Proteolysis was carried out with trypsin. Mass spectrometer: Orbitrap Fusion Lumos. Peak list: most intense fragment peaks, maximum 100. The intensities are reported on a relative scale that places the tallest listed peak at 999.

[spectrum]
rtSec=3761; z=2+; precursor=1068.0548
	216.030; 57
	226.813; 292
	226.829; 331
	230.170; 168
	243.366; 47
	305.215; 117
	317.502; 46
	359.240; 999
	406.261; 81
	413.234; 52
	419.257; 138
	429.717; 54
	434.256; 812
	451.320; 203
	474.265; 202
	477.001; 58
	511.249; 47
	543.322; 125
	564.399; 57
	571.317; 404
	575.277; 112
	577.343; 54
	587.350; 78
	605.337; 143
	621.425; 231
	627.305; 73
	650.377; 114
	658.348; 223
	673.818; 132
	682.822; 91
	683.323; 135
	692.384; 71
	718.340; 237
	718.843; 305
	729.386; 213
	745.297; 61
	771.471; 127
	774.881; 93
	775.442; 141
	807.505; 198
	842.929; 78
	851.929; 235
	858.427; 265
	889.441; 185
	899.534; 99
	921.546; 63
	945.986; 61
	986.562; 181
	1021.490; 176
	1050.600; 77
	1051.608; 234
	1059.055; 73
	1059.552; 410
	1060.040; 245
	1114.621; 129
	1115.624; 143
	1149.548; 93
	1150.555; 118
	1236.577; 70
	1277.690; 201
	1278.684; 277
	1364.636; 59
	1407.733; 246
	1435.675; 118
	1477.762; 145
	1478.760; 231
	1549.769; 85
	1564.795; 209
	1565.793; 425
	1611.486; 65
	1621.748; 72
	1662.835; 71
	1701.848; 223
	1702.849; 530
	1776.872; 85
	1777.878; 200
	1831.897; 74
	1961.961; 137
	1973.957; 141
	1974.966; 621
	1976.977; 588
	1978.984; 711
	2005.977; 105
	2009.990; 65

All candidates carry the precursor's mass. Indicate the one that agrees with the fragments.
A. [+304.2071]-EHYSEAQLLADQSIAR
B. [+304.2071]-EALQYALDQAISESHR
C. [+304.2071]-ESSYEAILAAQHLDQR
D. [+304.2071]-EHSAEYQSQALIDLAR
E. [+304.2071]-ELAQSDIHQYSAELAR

D fits best. b and y ions that find a matching peak: 10 for A, 3 for B, 2 for C, 25 for D and 4 for E.

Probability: 0.99
Peak assignments:
y3 359.240
b1 434.256
b2 571.317
b10++ M+1 718.843
y11 M+1 1278.684
b5 858.427
b10++ 718.340
y13 M+1 1478.760
b3 658.348
y15 1701.848
b4 729.386
y14 1564.795
y4 474.265
y11 1277.690
y9 986.562
b6 1021.490
y13 1477.762
y10 M+1 1115.624
b9++ M+1 683.323
b9-H2O++ 673.818
y10 1114.621
y7 771.471
a2 543.322
b10 1435.675
b7 M+1 1150.555
whole tag 305.215
y8 899.534
b7 1149.548
b11++ 774.881
b9++ 682.822
b13 1776.872
a1 406.261
y5 587.350
p-H2O++ 1059.055
b8 1236.577
b9 1364.636